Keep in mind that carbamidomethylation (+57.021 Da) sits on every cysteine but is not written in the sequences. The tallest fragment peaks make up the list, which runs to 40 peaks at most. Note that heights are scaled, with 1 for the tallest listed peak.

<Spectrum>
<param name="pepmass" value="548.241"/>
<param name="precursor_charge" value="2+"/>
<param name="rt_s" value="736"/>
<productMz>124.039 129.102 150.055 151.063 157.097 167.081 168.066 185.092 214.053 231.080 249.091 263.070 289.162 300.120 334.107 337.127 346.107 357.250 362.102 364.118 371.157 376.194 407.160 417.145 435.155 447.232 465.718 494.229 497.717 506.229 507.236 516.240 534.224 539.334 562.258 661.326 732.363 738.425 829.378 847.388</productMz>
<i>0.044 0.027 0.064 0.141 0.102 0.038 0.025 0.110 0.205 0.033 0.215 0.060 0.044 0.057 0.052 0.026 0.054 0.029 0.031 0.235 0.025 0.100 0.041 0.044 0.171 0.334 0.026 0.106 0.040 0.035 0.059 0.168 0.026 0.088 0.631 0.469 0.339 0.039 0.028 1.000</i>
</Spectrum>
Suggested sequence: TM[Oxidation]DAVDASGGR
Probability: 99%
Molecular formula: C41H70N14O19S
Bonds covered: 8 of 10
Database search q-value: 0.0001
Source protein: Iron-sulfur cluster biosynthesis family protein (KIW84_035019, A0A9D4Y1R8)
Residues: 78-88
Taxon: Pisum sativum
Measured neutral mass: 1094.467 Da
Order not shown by the fragments: G9-R11
Matched peaks: 289.162 = y3; 376.194 = y4; 447.232 = y5; 562.258 = y6; 661.326 = y7; 732.363 = y8; 847.388 = y9; 497.717 = y10^2; 249.091 = b2; 364.118 = b3; 435.155 = b4; 534.224 = b5; 829.378 = y9-H2O; 465.718 = y10-CH4SO^2; 185.092 = b2-CH4SO; 231.080 = b2-H2O; 300.120 = b3-CH4SO; 346.107 = b3-H2O; 371.157 = b4-CH4SO; 417.145 = b4-H2O; 407.160 = a4; 506.229 = a5; 516.240 = precursor-CH4SO^2; 263.070 = internal M[Oxidation]D; 334.107 = internal M[Oxidation]DA

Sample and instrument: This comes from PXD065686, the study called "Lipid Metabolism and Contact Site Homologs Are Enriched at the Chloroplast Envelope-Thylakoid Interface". Sample origin: Lathyrus oleraceus. Conditions of this sample: material: chloroplast membrane fraction; extract: sucrose gradient membrane fraction, in-gel tryptic digest. The protease used was trypsin. Mass spectrometer used: Orbitrap Eclipse.